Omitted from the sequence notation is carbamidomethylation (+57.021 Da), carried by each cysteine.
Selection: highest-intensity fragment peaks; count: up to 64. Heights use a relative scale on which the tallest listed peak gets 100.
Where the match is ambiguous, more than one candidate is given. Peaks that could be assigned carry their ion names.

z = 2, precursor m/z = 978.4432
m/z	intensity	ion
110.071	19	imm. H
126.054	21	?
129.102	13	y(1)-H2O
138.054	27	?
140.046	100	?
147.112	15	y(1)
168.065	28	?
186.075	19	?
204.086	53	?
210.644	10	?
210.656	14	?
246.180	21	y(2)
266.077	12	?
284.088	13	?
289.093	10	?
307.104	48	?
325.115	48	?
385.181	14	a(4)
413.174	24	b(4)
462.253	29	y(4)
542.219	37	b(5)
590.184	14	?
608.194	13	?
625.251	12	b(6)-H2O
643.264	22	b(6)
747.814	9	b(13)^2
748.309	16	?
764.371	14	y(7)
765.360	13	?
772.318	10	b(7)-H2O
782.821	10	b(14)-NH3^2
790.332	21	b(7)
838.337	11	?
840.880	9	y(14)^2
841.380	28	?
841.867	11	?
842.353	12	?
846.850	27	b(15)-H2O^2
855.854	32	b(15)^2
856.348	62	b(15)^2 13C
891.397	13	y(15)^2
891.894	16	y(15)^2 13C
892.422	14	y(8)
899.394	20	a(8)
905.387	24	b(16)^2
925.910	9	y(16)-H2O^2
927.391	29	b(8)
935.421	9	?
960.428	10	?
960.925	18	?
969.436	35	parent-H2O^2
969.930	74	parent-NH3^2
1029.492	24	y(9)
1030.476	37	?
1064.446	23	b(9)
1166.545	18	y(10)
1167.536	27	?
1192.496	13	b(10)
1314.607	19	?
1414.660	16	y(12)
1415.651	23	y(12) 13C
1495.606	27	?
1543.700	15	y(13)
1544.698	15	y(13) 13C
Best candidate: SSTHETFHHQTSNSEVK, firm
PTMs: none
Calculated monoisotopic mass: 1954.8769 Da
Precursor error: -2.6 ppm
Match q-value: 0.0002
From protein: Lethal(2) giant larvae protein homolog 1-like isoform X1 (LOC116296285, A0A6P8I5D4)
Position in protein: 1057-1073
Order not fixed by the main ion series: T11-N13, S14-E15

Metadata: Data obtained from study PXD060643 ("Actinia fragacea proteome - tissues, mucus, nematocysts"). The specimen is from Actinia fragacea. Sample conditions: extract: SDT buffer protein extract, trypsin digest. Digested with trypsin. Mass spectrometer used: Q Exactive HF.